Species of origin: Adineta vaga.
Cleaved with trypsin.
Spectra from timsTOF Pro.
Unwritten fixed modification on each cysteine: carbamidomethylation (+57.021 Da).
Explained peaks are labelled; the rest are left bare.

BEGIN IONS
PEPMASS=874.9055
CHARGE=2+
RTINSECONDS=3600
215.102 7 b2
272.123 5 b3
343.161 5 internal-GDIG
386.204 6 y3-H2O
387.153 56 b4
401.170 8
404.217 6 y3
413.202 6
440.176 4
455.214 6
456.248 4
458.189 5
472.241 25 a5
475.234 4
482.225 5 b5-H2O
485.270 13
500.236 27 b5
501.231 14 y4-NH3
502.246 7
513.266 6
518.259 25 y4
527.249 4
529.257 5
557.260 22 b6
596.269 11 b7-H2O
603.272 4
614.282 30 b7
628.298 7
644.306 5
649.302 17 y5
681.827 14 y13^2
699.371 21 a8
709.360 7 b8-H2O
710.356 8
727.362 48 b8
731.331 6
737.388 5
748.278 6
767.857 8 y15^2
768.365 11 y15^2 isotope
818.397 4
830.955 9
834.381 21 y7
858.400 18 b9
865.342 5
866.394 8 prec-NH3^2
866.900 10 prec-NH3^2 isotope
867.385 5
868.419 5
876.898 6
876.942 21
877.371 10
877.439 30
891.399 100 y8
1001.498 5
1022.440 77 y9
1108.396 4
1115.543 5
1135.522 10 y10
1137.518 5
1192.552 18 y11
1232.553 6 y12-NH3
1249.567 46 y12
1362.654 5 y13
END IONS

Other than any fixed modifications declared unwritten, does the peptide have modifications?
Modifications to report: none.

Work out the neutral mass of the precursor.
1747.796 Da, the result of (m/z minus 1.00728) times 2.

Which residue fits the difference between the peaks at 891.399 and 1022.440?
Peak-to-peak difference 131.041; matches methionine (M), residue mass 131.040.

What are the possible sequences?
DVGDIGGIMGGQMNEQK
Chance of being right: 99%

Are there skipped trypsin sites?
Zero.

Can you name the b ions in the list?
b2, b3, b4, b5, b6, b7, b8 and b9.

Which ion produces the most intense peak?
For m/z 891.399, the assignment is y8: the last 8 residues (GGQMNEQK), charge 1+.